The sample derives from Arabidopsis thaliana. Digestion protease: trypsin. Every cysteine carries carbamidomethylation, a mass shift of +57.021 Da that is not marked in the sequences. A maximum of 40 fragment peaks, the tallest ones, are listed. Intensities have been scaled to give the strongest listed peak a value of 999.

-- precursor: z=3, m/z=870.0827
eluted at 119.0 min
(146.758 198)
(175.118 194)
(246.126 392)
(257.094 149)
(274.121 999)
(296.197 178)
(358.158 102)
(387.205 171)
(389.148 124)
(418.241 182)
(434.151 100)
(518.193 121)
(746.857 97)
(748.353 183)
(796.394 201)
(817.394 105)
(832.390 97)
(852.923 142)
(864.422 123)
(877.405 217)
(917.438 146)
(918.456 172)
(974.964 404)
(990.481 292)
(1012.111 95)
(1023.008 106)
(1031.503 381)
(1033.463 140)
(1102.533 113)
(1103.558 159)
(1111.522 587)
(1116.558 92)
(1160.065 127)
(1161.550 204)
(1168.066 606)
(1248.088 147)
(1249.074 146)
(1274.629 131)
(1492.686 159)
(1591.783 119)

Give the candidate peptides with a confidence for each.
  ICLCLDEIVW(diox)NGLLENTDKDR, 90%

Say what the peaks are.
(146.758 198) ?
(175.118 194) y1
(246.126 392) a2
(257.094 149) ?
(274.121 999) b2
(296.197 178) ?
(358.158 102) internal-LDE
(387.205 171) b3
(389.148 124) internal-CLD
(418.241 182) y3
(434.151 100) internal-CLC
(518.193 121) internal-CLDE
(746.857 97) y12++
(748.353 183) y6
(796.394 201) y13++
(817.394 105) ?
(832.390 97) y20+++
(852.923 142) y14++
(864.422 123) p-NH3+++
(877.405 217) y7
(917.438 146) y15++
(918.456 172) ?
(974.964 404) y16++
(990.481 292) y8
(1012.111 95) ?
(1023.008 106) y17-NH3++
(1031.503 381) y17++
(1033.463 140) ?
(1102.533 113) y18-H2O++
(1103.558 159) y9
(1111.522 587) y18++
(1116.558 92) b9
(1160.065 127) b19++
(1161.550 204) ?
(1168.066 606) y19++
(1248.088 147) y20++
(1249.074 146) ?
(1274.629 131) y11
(1492.686 159) y12
(1591.783 119) y13